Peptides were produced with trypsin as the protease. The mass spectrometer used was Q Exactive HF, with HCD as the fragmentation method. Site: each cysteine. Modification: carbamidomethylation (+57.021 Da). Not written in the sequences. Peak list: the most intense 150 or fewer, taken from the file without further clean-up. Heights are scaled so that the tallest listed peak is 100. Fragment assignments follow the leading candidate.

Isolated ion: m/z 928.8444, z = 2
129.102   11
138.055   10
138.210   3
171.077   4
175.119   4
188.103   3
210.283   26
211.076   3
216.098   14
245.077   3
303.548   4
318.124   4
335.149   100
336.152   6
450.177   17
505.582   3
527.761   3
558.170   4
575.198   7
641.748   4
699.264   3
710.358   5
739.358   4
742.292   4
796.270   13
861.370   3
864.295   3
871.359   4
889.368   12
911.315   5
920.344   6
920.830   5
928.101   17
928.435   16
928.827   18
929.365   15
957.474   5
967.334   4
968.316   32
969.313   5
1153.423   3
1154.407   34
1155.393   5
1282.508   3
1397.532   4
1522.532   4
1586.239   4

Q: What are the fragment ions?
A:
* 175.119 = y1
* 188.103 = a2
* 216.098 = b2
* 245.077 = int. DE
* 318.124 = y2-NH3
* 335.149 = y2
* 336.152 = y2 isotope
* 450.177 = y3
* 558.170 = b5-NH3
* 575.198 = b5
* 641.748 = y10 2+
* 699.264 = y11 2+
* 796.270 = y6
* 861.370 = a7
* 871.359 = b7-H2O
* 889.368 = b7
* 911.315 = y7
* 920.344 = prec-NH3 2+
* 968.316 = y8
* 969.313 = y8 isotope
* 1154.407 = y9
* 1282.508 = y10
* 1397.532 = y11
* 1522.532 = b13

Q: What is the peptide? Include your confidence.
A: NTDEDKWGDACDN[Deamidated]CR
Match confidence: high
Other contenders: none

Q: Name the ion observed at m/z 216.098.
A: At m/z 216.098 the ion is b2, which denotes the first 2 residues (NT), charge 1+.

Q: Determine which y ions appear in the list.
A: y1, y2, y3, y6, y7, y8, y9, y10 and y11.